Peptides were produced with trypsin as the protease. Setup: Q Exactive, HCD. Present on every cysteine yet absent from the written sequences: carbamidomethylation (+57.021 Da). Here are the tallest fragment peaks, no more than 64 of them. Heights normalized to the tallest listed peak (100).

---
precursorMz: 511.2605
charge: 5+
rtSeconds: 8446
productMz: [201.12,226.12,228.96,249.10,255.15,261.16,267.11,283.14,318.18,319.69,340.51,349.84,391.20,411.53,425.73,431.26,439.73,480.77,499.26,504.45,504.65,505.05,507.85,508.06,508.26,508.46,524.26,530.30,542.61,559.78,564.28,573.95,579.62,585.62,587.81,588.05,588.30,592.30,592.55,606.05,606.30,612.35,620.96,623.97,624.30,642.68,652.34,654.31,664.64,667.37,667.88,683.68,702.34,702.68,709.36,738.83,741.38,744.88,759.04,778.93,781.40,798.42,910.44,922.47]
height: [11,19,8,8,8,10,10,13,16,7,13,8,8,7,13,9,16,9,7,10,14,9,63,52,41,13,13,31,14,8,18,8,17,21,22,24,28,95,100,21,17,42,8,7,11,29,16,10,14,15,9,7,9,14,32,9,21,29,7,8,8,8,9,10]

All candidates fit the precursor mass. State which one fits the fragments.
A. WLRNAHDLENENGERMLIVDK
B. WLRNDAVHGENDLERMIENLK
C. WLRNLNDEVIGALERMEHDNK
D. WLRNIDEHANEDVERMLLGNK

D, WLRNIDEHANEDVERMLLGNK. Ion matches (b and y): 4 for A, 0 for B, 2 for C and 12 for D.

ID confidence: 99%
What each peak is: y2 at 261.16, y3 at 318.18, y4 at 431.26, y8++ at 480.77, y9++ at 530.30, y11++ at 652.34, y12++ at 709.36, y13++ at 744.88, y14+++ at 542.61, y15+++ at 585.62, y16+++ at 623.97, b6 at 798.42, b6-NH3 at 781.40, b6-NH3++ at 391.20, b7-NH3 at 910.44, b8-NH3++ at 524.26, b9-NH3++ at 559.78, b12-NH3++ at 738.83, precursor-NH3^5 at 507.85, internal RNID at 499.26, precursor-NH3^5 isotope at 508.06, precursor-NH3^5 2nd isotope at 508.26, precursor-NH3^5 3rd isotope at 508.46